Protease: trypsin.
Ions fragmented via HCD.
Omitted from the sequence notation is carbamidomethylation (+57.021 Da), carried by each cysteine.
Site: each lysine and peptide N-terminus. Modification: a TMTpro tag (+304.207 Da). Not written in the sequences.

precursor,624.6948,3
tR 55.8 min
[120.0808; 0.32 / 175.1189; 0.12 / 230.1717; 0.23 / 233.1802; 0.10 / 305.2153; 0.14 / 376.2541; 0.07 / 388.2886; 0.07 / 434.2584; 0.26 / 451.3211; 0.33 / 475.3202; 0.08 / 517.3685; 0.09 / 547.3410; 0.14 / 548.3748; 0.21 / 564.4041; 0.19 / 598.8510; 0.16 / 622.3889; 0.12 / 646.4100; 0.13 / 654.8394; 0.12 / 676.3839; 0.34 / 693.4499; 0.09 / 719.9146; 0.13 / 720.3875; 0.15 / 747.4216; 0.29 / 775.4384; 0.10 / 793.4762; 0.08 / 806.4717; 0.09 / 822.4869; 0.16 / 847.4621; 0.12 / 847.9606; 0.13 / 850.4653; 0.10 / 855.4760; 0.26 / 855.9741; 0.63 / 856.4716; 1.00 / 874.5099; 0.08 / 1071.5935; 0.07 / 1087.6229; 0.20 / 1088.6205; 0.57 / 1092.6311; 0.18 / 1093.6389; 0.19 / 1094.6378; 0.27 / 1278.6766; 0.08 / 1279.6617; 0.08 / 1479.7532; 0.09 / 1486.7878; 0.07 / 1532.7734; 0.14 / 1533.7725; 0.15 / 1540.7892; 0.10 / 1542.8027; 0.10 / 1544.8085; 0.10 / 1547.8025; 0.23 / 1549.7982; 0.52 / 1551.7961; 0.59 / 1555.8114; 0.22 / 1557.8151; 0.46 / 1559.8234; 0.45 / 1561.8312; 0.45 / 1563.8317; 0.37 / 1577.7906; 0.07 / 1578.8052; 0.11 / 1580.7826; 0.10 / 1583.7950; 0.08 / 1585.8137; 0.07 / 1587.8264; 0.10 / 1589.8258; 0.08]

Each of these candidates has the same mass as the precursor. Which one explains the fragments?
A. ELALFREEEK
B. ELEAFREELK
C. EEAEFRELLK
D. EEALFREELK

B
Matching the b and y ions to the spectrum gives 4 for A, 11 for B, 5 for C and 8 for D.

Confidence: confident
Peak labels: immonium F 120.0808, tag ion 305.2153, b1 434.2584, y1 451.3211, b2 547.3410, y2 564.4041, y7^2 598.8510, b8^2 654.8394, b3 676.3839, y3 693.4499, y9^2 719.9146, b4 747.4216, y4 822.4869